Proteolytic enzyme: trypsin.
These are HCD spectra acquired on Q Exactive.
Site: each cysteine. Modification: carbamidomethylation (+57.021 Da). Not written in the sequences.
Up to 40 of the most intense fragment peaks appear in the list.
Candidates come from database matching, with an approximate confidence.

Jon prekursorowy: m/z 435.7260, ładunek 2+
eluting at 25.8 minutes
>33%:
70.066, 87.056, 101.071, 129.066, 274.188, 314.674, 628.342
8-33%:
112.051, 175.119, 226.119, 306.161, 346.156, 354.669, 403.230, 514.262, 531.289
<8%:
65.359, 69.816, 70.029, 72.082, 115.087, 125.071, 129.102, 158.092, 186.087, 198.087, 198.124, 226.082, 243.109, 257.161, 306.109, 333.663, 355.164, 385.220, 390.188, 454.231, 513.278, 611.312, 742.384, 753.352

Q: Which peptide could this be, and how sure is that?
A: GANPQEVR (secure)

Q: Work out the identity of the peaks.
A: y1 (175.12) | y2 (274.19) | y3 (403.23) | y4 (531.29) | y5 (628.34) | y5^2 (314.67) | y6 (742.38) | b2 (129.07) | b3 (243.11) | y1-NH3 (158.09) | y2-NH3 (257.16) | y3-H2O (385.22) | y4-H2O (513.28) | y4-NH3 (514.26) | y5-NH3 (611.31) | y5-NH3^2 (306.16) | b3-NH3 (226.08) | a2 (101.07) | internal AN (186.09) | internal PQ-CO (198.12) | internal PQ (226.12) | internal PQE (355.16) | internal PQEV (454.23) | imm(P) (70.07) | imm(V) (72.08) | imm(N) (87.06)

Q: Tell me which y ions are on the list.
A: y1, y2, y3, y4, y5 and y6.

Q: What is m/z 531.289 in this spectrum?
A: Peak m/z 531.289 -> y4: the last 4 residues (QEVR), charge 1+.

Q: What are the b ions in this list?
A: b2 and b3.

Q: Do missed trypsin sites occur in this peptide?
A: No.